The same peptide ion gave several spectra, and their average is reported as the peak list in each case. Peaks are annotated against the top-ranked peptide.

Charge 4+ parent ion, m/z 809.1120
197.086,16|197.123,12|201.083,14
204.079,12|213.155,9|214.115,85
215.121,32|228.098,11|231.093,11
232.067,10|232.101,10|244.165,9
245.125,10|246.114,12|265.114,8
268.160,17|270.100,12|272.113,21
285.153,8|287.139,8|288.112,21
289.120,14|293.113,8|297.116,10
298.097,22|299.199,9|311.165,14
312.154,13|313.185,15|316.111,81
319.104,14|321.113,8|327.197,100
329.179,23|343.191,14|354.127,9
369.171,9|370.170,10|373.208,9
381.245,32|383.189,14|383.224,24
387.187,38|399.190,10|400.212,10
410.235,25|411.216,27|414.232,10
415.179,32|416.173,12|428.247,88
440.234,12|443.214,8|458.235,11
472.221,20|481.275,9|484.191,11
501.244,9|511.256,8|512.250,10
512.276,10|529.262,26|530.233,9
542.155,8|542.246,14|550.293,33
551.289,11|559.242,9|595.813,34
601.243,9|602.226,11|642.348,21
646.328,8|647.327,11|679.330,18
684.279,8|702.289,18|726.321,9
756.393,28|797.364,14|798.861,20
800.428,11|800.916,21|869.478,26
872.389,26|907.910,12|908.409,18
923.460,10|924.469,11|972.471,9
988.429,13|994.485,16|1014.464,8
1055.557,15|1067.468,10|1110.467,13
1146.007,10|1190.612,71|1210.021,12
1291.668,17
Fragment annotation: 231.093 [y2 +PD]; 387.187 [y3 +R]; 458.235 [y4 +A]; 529.262 [y5 +A]; 642.348 [y6 +I]; 756.393 [y7 +N]; 869.478 [y8 +L]; 1055.557 [y9 +W]; 798.861 [y13++]; 872.389 [y14++ +F]; 907.910 [y15++ +A]; 1110.467 [y19++]; 1146.007 [y20++ +A]; 1210.021 [y21++ +Q]; 201.083 [b2 +AE]; 316.111 [b3 +D]; 415.179 [b4 +V]; 601.243 [b6 +GE]; 702.289 [b7 +T]; 1014.464 [b10 +LQA]; 370.170 [y3-NH3]; 511.256 [y5-H2O]; 512.250 [y5-NH3]; 298.097 [b3-H2O]; 684.279 [b7-H2O]; 797.364 [b8-H2O]; 288.112 [a3]; 313.185 [int(LQA)]; 319.104 [int(GTC[Carbamidomethyl])]; 343.191 [int(TLQ)]; 400.212 [int(LQAS)]; 414.232 [int(TLQA)]; 542.155 [int(EDC[Carbamidomethyl]H)]; 908.409 [y15++ M+1]
Best match: AEDVGETLQASGTC[Carbamidomethyl]AFEDC[Carbamidomethyl]HWLNIAARPD
ID confidence: 0.99
Modifications: carbamidomethylation on C14 and carbamidomethylation on C19; Elemental formula: C136H205N39O49S2; Share of listed intensity explained: 34%; Order taken from the database: A1-E2, G5-E6, S11-C14, E17-H20, P28-D29

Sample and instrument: The biological material was derived from Zea mays. Fragmentation method: CID.